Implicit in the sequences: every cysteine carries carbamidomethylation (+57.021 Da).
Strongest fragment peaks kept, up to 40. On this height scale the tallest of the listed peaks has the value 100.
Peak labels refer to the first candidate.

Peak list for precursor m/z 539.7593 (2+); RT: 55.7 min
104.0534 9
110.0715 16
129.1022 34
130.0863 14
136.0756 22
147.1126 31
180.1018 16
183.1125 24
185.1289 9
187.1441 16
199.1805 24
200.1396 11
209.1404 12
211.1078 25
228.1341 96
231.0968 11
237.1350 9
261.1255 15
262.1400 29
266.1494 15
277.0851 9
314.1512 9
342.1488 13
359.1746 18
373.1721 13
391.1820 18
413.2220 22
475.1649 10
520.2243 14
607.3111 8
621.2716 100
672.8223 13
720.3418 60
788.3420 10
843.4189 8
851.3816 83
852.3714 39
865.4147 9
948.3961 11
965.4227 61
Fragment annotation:
  104.05 imm M
  129.10 y_1-18
  130.09 y_1-17
  147.11 y_1
  200.14 a_2
  211.11 b_2-17
  228.13 b_2
  231.10 int TE
  262.14 y_2
  342.15 b_3-17
  359.17 b_3
  373.17 y_3-18
  391.18 y_3
  475.16 int TEED
  520.22 y_4
  621.27 y_5
  720.34 y_6
  851.38 y_7
  948.40 y_8-17
  965.42 y_8
Best candidate: INMVTEEDK 0.99
Modifications: none; Formula: C44H75N11O18S; Backbone bonds with an ion: 8 of 8; Protein match: Eukaryotic initiation factor 4A-I (EIF4A1, P60842); Position in protein: 373-381; Taxon: Homo sapiens; Order not fixed by the main ion series: none

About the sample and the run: Sample from Homo sapiens. The sample: material: colorectal tissue, microdissected cells (FFPE); clinical group: cancer. Peptide fragmentation: HCD.